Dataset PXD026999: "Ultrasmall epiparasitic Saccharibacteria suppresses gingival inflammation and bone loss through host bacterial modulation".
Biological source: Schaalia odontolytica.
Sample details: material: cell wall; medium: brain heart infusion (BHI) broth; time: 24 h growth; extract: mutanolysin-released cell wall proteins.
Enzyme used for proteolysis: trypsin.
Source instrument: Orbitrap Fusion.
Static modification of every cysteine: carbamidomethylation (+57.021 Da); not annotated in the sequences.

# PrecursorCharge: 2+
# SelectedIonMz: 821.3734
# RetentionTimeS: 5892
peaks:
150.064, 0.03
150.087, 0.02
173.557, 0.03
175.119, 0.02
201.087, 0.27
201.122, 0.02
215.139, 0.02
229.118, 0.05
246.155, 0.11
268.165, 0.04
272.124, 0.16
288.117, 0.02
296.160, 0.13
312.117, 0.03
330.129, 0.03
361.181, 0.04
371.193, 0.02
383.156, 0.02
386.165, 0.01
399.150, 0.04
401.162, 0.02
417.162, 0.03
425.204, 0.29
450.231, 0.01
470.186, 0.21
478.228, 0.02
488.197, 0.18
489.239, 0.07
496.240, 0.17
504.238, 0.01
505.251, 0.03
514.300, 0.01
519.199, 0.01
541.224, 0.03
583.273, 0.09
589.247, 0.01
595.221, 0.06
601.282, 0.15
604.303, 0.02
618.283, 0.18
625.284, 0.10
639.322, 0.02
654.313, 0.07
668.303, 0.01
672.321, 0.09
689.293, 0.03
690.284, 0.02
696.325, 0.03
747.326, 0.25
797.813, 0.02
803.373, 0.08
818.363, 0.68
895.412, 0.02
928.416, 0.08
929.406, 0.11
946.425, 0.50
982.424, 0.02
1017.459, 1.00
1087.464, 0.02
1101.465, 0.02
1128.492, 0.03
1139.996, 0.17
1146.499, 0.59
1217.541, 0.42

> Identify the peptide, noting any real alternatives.
[-17.0265]-QIAEAEAQAEEQDAR
Reliability: 99%

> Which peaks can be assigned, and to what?
* 175.119 = y1
* 246.155 = y2
* 361.181 = y3
* 489.239 = y4
* 618.283 = y5
* 747.326 = y6
* 818.363 = y7
* 946.425 = y8
* 1017.459 = y9
* 1146.499 = y10
* 1217.541 = y11
* 296.160 = b3
* 425.204 = b4
* 496.240 = b5
* 625.284 = b6
* 696.325 = b7
* 895.412 = b9
* 928.416 = y8-H2O
* 929.406 = y8-NH3
* 1128.492 = y10-H2O
* 478.228 = b5-H2O
* 268.165 = a3
* 201.087 = int. AE
* 272.124 = int. AEA
* 312.117 = int. EAE-H2O
* 330.129 = int. EAE